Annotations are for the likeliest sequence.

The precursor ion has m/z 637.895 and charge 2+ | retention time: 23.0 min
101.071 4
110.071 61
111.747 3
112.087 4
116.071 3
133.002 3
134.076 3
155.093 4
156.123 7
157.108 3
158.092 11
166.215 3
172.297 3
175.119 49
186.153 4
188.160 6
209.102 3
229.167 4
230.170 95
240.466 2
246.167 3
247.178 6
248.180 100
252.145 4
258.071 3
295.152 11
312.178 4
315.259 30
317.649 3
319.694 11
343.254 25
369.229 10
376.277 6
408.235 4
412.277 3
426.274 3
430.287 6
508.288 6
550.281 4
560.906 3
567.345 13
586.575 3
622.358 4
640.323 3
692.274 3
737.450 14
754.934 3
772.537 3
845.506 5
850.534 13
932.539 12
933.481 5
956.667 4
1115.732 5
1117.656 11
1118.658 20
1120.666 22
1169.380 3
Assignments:
175.119,y1
312.178,y2
845.506,y7
932.539,y8
343.254,b1
430.287,b2
567.345,b3
319.694,b4++
737.450,b5
369.229,b5++
850.534,b6
157.108,y1-H2O
158.092,y1-NH3
295.152,y2-NH3
408.235,y3-NH3
412.277,b2-H2O
315.259,a1
209.102,int. HA
110.071,imm. H
112.087,imm. R-NH3
230.170,cleaved tag
Possible identities:
- (+229.16)-ISHAVIIHR: very high
Chemical formula: C55[13C]4H100N17[15N]O13 | Calculated monoisotopic mass: 1273.7822 Da | Matched intensity: 58% | Taxon: Oreochromis niloticus | Precursor neutral mass: 1273.775 Da | Residues the ladder does not order: none

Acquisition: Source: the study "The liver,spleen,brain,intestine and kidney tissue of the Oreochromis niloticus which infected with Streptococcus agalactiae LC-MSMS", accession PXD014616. Origin (species): Oreochromis niloticus niloticus. Experimental condition: fraction: 10. The sample was digested using trypsin. Run on Q Exactive, fragmented with HCD.